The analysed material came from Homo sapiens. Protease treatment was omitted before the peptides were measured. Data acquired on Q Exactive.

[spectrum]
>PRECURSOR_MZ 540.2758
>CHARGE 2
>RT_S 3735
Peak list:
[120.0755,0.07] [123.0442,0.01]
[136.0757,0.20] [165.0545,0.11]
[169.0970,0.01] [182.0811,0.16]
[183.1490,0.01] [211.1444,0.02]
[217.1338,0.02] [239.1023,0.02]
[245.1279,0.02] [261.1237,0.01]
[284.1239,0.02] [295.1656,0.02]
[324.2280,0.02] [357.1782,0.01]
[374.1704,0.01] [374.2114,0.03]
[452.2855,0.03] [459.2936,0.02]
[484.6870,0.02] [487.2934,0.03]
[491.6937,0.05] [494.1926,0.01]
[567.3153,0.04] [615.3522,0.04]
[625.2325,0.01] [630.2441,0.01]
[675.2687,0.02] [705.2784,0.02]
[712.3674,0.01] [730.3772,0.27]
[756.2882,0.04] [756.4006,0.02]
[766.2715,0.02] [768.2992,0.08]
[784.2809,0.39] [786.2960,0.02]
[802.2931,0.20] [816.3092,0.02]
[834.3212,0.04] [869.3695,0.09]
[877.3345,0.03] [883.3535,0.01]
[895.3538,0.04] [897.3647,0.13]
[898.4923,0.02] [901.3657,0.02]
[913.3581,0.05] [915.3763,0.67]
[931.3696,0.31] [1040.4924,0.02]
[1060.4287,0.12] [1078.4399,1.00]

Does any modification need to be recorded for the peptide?
No, none to report.

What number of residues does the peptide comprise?
9 amino acid residues.

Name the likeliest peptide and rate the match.
- YPLLQDPAY [0.99]

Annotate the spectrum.
imm Y (136.0757) | y1 (182.0811) | b2 (261.1237) | b3 (374.2114) | b4 (487.2934) | b5 (615.3522) | b6-H2O (712.3674) | b6 (730.3772)

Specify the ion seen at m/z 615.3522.
m/z 615.3522 represents b5, namely the first 5 residues (YPLLQ), charge 1+.